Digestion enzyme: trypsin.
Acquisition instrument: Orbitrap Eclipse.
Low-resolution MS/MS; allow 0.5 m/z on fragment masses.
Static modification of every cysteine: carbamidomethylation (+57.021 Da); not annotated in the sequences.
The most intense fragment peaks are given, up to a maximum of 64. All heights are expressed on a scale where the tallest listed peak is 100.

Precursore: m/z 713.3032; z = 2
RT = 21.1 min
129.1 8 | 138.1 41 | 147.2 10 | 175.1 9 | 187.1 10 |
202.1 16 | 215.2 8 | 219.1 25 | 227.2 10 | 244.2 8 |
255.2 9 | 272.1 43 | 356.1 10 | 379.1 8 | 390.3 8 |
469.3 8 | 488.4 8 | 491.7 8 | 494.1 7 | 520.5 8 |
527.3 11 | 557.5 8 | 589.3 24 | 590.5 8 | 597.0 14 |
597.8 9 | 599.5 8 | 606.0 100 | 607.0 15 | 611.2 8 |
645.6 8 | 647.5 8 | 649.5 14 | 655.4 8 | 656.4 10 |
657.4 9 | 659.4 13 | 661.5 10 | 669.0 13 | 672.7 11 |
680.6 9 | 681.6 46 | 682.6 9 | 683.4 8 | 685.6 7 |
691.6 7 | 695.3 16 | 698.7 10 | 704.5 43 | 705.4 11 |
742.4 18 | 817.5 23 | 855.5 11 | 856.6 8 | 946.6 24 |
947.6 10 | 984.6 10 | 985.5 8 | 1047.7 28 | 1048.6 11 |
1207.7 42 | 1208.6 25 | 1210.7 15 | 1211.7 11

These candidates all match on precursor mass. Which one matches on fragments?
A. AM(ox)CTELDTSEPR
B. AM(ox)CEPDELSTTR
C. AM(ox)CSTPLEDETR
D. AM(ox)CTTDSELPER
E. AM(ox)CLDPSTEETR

Option A.

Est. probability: 99%
Interpreted peaks: 272.1 -> y2; 1207.7 -> y10; 1047.7 -> y9; 219.1 -> b2; 1208.6 -> y10 isotope; 946.6 -> y8; 589.3 -> y5; 817.5 -> y7; 669.0 -> y11-H2O²⁺; 1048.6 -> y9 isotope; 947.6 -> y8 isotope; 175.1 -> y1; 379.1 -> b3; 488.4 -> y4